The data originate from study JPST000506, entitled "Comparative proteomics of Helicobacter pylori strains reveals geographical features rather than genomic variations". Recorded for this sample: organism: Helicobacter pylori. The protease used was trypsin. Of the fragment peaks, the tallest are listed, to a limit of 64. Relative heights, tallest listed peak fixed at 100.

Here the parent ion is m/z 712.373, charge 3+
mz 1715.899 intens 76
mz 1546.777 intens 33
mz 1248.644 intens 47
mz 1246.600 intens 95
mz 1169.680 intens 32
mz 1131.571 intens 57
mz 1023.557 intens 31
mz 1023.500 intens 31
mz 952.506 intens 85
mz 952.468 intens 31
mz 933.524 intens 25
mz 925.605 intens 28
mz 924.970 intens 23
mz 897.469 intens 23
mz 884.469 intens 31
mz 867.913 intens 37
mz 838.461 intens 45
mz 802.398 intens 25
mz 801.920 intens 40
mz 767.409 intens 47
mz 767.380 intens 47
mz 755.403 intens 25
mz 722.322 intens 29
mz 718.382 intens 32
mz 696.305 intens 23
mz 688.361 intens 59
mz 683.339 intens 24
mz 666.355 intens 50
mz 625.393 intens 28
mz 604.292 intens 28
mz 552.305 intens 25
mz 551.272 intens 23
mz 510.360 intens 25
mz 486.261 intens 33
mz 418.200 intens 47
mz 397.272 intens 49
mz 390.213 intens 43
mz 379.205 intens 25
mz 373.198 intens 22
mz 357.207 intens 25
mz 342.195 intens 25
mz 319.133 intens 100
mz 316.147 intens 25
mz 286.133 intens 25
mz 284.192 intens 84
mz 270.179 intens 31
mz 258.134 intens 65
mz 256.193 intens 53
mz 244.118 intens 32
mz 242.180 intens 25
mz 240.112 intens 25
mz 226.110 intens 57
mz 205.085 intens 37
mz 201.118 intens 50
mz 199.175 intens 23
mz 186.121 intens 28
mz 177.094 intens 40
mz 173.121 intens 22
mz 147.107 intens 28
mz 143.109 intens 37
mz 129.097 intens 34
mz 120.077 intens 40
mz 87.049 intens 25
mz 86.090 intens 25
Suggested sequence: [+57.0215]-ILLIDFDPQANATSSLGFR 0.70
Precursor neutral mass: 2134.097 Da
Interpreted peaks: b2+ (284.192) | a2+ (256.193) | y6+ (666.355) | b3+ (397.272) | y7+ (767.409) | y12+ (1248.644) | y8+ (838.461) | y9+ (952.468) | y10+ (1023.500) | b5+ (625.393) | int. LID (342.195) | b4+ (510.360) | y3+ (379.205)